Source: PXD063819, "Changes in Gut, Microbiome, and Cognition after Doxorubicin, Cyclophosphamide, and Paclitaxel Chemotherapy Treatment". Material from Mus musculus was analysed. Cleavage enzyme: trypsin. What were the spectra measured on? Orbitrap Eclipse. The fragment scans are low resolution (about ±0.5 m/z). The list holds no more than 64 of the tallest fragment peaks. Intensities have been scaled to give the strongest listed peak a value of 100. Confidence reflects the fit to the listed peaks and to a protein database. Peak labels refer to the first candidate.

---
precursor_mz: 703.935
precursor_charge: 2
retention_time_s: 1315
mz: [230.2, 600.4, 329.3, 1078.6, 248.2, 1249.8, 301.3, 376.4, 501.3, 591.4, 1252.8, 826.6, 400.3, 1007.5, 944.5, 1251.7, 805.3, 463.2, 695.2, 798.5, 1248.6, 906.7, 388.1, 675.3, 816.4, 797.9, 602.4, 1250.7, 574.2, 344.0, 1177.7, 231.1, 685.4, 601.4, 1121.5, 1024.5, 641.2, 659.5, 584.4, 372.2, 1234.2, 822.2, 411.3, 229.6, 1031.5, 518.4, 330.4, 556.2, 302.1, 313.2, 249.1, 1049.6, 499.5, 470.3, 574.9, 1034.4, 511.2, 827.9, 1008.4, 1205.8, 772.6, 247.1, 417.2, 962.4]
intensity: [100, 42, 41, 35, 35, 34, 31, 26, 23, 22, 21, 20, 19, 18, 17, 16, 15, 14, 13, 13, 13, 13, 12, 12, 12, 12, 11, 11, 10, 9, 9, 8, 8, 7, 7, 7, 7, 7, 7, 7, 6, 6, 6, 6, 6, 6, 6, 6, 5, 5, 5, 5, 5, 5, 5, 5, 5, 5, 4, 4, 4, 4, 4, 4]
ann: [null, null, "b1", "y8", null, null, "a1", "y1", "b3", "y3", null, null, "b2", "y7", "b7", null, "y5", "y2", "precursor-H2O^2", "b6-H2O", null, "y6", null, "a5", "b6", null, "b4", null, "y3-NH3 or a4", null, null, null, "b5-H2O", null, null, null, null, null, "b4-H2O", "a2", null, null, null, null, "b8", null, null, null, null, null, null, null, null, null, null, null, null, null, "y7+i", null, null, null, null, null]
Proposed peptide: (tmt)-VATTTIQSK(tmt), 99%
Modifications: a TMT 6/10/11-plex tag on the N-terminus and a TMT 6/10/11-plex tag on K9; Chemical formula: C56[13C]8H113N13[15N]2O19; Monoisotopic mass: 1405.8546 Da; Intensity explained: 44%; Backbone bonds with an ion: 7 of 8; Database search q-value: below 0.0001; Observed mass: 1405.855 Da; Order taken from the database: T5-I6